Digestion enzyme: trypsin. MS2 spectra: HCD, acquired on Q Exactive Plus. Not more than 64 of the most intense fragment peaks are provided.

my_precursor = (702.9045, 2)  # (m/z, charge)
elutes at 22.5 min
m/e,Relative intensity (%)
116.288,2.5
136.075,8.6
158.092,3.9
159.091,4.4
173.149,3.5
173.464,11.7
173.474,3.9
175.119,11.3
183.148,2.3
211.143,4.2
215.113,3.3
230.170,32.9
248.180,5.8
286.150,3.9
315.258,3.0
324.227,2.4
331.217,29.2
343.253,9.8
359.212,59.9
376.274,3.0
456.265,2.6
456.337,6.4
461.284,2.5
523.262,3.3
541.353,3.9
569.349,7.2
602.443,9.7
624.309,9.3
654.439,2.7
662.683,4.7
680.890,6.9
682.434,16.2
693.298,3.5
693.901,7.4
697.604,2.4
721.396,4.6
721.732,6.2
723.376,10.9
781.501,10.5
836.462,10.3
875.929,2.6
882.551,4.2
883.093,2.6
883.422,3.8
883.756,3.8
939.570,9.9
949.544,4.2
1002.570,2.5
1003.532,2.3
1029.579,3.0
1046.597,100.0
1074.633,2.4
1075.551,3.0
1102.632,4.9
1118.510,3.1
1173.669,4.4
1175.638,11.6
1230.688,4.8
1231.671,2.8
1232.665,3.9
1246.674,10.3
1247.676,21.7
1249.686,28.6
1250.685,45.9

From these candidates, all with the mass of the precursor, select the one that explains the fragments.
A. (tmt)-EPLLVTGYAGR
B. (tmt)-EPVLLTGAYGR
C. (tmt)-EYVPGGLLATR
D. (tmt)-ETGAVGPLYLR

Best fit: A

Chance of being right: 99%
Explained peaks: 136.075 is immonium Y; 158.092 is y1-NH3; 175.119 is y1; 183.148 is int(PL-CO); 211.143 is int(PL); 215.113 is y2-NH3; 230.170 is whole tag; 286.150 is y3-NH3; 324.227 is int(PLL); 331.217 is a1; 359.212 is b1; 456.265 is b2; 523.262 is y5; 541.353 is a3; 569.349 is b3; 624.309 is y6; 654.439 is a4; 682.434 is b4; 693.901 is p-H2O^2; 723.376 is y7; 781.501 is b5; 836.462 is y8; 882.551 is b6; 939.570 is b7; 949.544 is y9; 1029.579 is y10-NH3; 1046.597 is y10; 1074.633 is a8; 1102.632 is b8; 1173.669 is b9; 1230.688 is b10